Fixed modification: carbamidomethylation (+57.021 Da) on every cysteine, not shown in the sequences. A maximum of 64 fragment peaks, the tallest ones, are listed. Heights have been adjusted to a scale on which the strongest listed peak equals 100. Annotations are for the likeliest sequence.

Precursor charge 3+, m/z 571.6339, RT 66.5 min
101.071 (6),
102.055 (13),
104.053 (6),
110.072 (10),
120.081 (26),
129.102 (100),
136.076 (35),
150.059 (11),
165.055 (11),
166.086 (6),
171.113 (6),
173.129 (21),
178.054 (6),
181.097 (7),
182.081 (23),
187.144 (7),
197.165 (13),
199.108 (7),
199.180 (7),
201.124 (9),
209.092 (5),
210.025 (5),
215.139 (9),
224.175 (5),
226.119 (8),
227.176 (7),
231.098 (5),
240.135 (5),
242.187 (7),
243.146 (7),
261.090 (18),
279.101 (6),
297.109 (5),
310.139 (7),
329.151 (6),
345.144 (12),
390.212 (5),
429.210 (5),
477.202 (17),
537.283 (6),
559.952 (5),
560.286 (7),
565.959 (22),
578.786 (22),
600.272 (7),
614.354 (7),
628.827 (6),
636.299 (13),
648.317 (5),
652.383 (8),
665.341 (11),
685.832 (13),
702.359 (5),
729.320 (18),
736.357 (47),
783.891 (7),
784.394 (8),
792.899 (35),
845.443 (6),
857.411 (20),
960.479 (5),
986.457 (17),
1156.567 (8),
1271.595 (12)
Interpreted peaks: 182.08 (y1); 329.15 (y2); 600.27 (y4); 729.32 (y5); 857.41 (y6); 429.21 (y6++); 986.46 (y7); 1156.57 (y9); 578.79 (y9++); 1271.60 (y10); 636.30 (y10++); 685.83 (y11++); 736.36 (y12++); 792.90 (y13++); 242.19 (b2); 614.35 (b6); 783.89 (y13-H2O++); 224.18 (b2-H2O); 565.96 (precursor-NH3+++); 171.11 (internal-GL); 173.13 (internal-TV-CO); 187.14 (internal-LT-CO); 201.12 (internal-TV); 215.14 (internal-LT); 102.06 (immonium E); 120.08 (immonium F); 136.08 (immonium Y); 784.39 (y13-H2O++ isotope)
Candidates:
1. KLTVDGLEKERDFY: 99%
Mods: none
Precursor mass error: +1.0 ppm
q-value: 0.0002
Protein: Microtubule-associated protein RP/EB family member 3 (MAPRE3, Q9UPY8)
Organism: Homo sapiens
Residues whose order the peaks leave open: R11-D12

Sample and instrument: The sample material stems from Homo sapiens. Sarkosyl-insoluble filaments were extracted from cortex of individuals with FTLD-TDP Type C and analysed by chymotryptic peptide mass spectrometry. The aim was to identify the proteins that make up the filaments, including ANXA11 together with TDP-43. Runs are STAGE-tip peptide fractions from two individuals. Sarkosyl-insoluble filaments, HFIP disassembly, urea, reduction/alkylation, chymotrypsin digestion, STAGE-tip fractionation (5-60% MeCN), nanoLC C18, Q Exactive Plus, DDA top15. The digesting enzyme was chymotrypsin. Which instrument and fragmentation? Q Exactive Plus and HCD.